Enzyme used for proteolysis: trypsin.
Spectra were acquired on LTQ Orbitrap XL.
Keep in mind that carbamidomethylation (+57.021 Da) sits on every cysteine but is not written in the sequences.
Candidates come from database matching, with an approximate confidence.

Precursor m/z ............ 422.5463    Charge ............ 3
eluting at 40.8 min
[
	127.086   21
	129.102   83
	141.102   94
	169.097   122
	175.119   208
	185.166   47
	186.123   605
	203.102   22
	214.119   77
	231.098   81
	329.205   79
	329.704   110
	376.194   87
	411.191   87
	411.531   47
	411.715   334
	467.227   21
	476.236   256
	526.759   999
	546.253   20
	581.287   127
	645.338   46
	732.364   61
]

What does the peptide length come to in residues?
The peptide is 11 residues long.

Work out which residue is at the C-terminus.
Arginine, R.

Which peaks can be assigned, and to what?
[(175.119, "y1 +R"), (376.194, "y6^2+"), (411.715, "y7^2+ +A"), (476.236, "y8^2+ +E"), (526.759, "y9^2+ +T"), (214.119, "b2 +NV"), (467.227, "y8-H2O^2+"), (186.123, "a2"), (203.102, "internal TE-CO"), (231.098, "internal TE")]

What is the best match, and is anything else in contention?
  NVTEAGAYRER, 99%